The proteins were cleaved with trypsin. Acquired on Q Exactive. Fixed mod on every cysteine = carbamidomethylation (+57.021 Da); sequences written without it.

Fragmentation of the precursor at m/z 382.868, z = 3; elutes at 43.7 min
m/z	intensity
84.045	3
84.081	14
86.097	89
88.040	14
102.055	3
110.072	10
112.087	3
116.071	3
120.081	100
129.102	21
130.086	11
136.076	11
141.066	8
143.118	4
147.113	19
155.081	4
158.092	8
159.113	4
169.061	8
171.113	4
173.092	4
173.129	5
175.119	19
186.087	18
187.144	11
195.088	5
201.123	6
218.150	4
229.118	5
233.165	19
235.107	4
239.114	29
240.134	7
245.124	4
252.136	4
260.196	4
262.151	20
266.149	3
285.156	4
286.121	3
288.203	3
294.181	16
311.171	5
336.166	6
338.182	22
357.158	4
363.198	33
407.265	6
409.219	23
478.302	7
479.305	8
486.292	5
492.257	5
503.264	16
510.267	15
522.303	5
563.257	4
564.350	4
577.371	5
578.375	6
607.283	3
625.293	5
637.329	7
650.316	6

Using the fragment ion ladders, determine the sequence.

Precursor m/z 382.868, charge 3+, neutral mass 1145.582 Da.

y ladder, starting at 19.018 for water plus a proton, read from the C-terminus:
y1 175.119: +156.101 = R
y2 262.151: +87.032 = S
y3 363.198: +101.047 = T
y4 510.267: +147.069 = F
y5 625.293: +115.026 = D
MH+ - last y ion: 521.30 = a gap, left open

b ions, from the N-terminus, starting at a proton (1.007):
b2 239.114: +238.107 = a gap, perhaps H + T
b3 338.182: +99.068 = V
b4 409.219: +71.037 = A
b5 522.303: +113.084 = L/I
b6 637.329: +115.026 = D

Partial sequence: {238.107}VALDFTSR. Leu and Ile weigh the same, so both are written L.

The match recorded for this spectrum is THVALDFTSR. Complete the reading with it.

238.107 Da is TH, whose residues add up to 238.107.
Whole peptide: calculated 1145.583 Da, measured 1145.582.

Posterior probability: 0.99
Peak labels:
mz,ion
120.081,imm(F)
86.097,imm(L/I)
363.198,y3
239.114,b2
409.219,b4
338.182,b3
262.151,y2
175.119,y1
510.267,y4
88.040,imm(D)
110.072,imm(H)
158.092,y1-NH3
637.329,b6
201.123,LD-CO internal
625.293,y5
522.303,b5
492.257,y4-H2O
229.118,LD internal
171.113,VA internal
143.118,VA-CO internal
245.124,y2-NH3
112.087,imm(R-NH3)
607.283,y5-H2O